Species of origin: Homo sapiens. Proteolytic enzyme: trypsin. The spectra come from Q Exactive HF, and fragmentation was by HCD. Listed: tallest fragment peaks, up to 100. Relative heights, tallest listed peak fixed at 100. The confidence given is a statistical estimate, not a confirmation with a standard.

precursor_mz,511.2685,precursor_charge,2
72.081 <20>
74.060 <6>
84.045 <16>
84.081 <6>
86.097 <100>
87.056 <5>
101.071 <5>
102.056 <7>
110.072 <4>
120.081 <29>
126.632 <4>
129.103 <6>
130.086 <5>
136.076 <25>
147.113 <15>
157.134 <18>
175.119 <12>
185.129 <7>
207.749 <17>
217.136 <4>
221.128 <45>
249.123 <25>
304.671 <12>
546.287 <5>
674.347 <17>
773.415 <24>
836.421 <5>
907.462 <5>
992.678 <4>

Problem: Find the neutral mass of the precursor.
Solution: 1020.522 Da, from (m/z − 1.00728) × 2.

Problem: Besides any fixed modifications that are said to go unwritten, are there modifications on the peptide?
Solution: None to report.

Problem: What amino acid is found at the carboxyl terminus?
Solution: Arginine (R)

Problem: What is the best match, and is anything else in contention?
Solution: TFVQELER (99%)

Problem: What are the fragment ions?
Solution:
imm. V 72.081
a1 74.060
imm. E-H2O 84.045
imm. L/I 86.097
imm. Q 101.071
imm. E 102.056
imm. F 120.081
y1 175.119
a2 221.128
b2 249.123
y4 546.287
y5 674.347
y6 773.415

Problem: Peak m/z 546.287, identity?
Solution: The ion y4 gives the peak at m/z 546.287; it corresponds to the last 4 residues (ELER), charge 1+.

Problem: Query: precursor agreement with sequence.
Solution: Theory gives m/z 511.2693; the error is then -1.5 ppm.

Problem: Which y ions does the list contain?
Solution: y1, y4, y5 and y6.

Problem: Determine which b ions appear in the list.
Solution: b2.